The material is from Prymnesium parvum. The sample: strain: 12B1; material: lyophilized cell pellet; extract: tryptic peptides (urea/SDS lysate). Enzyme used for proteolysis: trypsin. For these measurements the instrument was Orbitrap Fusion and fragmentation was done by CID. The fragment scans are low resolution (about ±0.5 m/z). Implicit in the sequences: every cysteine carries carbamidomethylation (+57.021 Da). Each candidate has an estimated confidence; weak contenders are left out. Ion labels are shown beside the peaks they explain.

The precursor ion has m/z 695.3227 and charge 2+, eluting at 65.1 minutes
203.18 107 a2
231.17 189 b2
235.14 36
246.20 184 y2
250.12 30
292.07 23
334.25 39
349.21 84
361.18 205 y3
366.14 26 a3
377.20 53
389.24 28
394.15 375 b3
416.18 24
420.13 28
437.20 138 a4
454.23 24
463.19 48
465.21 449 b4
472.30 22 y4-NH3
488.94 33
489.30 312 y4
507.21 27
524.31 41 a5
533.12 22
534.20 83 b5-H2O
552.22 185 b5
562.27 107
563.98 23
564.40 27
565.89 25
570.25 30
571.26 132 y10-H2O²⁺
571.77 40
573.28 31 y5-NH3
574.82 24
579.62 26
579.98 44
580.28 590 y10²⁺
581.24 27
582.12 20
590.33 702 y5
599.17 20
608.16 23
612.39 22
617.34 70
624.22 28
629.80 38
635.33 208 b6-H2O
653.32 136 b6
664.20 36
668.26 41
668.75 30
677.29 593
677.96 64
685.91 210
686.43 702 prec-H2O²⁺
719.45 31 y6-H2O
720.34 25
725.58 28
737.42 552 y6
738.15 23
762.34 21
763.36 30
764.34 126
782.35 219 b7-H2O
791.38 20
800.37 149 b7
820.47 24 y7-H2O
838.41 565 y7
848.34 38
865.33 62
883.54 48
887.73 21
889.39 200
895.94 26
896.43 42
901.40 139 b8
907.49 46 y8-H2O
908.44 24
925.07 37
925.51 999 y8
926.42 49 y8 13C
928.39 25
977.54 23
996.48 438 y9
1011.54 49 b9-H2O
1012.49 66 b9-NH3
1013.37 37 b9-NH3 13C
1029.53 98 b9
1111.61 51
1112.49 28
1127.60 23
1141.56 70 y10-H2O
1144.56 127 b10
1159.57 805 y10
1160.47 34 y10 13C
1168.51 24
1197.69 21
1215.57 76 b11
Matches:
#1 MVYASTFTQDAR - 99%
Mods: none
Theoretical neutral mass: 1388.6395 Da
Mass error: -6.2 ppm
Intensity explained: 76%
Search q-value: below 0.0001
Protein match: Pyruvate phosphate dikinase AMP/ATP-binding domain-containing protein (AB1Y20_016563, A0AB34IA73)
Residues: 656-667
Precursor neutral mass: 1388.631 Da
Order taken from the database: M1-V2